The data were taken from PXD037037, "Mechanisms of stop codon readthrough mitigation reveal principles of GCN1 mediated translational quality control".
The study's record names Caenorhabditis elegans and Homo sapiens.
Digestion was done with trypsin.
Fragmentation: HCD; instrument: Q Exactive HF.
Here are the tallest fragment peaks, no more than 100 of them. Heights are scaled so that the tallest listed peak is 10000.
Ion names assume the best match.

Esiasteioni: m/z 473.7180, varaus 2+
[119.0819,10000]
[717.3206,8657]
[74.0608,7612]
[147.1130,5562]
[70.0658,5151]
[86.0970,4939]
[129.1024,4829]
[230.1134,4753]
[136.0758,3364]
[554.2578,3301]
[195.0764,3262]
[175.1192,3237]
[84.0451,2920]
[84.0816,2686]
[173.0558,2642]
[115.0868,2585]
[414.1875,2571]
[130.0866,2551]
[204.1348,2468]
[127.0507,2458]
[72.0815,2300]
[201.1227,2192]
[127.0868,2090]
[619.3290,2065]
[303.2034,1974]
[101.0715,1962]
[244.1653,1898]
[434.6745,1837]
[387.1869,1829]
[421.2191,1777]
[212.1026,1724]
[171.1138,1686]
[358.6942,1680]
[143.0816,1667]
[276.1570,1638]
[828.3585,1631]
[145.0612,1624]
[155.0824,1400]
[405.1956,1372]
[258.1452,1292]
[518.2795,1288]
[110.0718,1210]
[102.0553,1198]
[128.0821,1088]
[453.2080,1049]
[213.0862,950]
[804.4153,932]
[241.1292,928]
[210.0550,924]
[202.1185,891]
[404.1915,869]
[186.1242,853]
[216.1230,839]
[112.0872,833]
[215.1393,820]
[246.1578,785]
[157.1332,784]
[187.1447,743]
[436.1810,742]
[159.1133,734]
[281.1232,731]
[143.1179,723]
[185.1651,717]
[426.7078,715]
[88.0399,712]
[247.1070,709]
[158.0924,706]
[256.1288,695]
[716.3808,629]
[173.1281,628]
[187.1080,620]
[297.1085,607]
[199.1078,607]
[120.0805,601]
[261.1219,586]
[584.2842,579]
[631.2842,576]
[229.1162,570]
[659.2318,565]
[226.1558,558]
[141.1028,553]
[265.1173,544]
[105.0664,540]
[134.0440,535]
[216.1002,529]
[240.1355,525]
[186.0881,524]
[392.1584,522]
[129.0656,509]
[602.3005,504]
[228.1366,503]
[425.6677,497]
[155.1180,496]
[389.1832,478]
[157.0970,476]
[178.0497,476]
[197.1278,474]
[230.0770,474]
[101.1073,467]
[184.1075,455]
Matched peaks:
134.0440 → y1
297.1085 → y2
453.2080 → y3
554.2578 → y4
717.3206 → y5
230.1134 → b2
436.1810 → y3-NH3
828.3585 → y6-NH3
414.1875 → y6-H2O++
212.1026 → b2-H2O
213.0862 → b2-NH3
74.0608 → a1
202.1185 → a2
421.2191 → internal YTR
584.2842 → internal YTRY
84.0451 → immonium Q-NH3
88.0399 → immonium D
101.0715 → immonium Q
112.0872 → immonium R-NH3
136.0758 → immonium Y
Best hit: TQYTRYD [high, 99%]
PTMs: none
Bonds covered: 5 of 6
Taxon: Caenorhabditis elegans
Measured neutral mass: 945.421 Da
Residues the ladder does not order: T1-Q2